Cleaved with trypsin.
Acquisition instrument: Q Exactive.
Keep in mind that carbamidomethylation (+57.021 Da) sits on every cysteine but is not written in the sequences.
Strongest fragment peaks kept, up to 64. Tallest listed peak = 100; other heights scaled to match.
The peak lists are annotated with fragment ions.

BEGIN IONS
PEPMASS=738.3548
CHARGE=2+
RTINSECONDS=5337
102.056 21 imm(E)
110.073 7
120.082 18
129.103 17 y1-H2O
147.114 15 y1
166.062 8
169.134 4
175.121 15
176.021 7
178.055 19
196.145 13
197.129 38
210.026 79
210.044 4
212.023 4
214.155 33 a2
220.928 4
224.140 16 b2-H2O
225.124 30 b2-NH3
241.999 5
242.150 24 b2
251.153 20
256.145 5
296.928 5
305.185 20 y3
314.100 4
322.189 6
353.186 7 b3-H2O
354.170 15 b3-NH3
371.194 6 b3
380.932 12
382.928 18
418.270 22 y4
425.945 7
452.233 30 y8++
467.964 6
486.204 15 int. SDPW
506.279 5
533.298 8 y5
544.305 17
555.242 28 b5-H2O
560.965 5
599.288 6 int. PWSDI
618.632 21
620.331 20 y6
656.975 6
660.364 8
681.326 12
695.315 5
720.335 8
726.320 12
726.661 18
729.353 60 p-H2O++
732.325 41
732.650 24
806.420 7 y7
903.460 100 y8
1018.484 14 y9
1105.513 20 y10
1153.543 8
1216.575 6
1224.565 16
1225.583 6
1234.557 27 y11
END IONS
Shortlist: {"QLESDPWSDIGTK": "99%"}
Modified residues: none
Molecular formula: C64H98N16O24
Cleavages seen: 10 of 12